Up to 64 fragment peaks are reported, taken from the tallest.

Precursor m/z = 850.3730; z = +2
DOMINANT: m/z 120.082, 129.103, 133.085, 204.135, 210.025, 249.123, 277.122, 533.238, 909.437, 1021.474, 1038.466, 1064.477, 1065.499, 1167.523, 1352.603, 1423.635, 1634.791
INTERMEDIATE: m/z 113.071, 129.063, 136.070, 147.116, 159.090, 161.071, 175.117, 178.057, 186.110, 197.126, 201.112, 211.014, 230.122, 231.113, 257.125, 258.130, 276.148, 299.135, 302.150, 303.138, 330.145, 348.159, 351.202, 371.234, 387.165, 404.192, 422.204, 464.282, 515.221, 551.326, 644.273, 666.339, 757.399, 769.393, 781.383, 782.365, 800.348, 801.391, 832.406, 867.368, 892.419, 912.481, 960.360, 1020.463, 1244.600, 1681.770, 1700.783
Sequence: EFAGQEEQDDSLFGK (firm)
Monoisotopic mass: 1698.7373 Da; Explained intensity: 53%; Cleavages seen: 11 of 14; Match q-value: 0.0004; Taxon: Bacillus thuringiensis; Residues whose order the peaks leave open: E1-F2, G4-Q5, G14-K15
Fragment annotation: [(120.08, "immonium F"), (129.10, "y1-18"), (204.14, "y2"), (249.12, "a2"), (257.13, "int(AGQ)"), (277.12, "b2"), (330.15, "b3-18"), (348.16, "b3"), (351.20, "y3"), (387.17, "b4-18"), (404.19, "int(FAGQ)"), (464.28, "y4"), (515.22, "b5-18"), (533.24, "b5"), (551.33, "y5"), (644.27, "b6-18"), (666.34, "y6"), (781.38, "y7"), (892.42, "y8-17"), (909.44, "y8"), (1020.46, "y9-18"), (1038.47, "y9"), (1167.52, "y10"), (1352.60, "y12"), (1423.64, "y13")]

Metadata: The sample under study is from Bacillus thuringiensis. Protease: trypsin. Measurements were performed with TripleTOF 6600 as the instrument.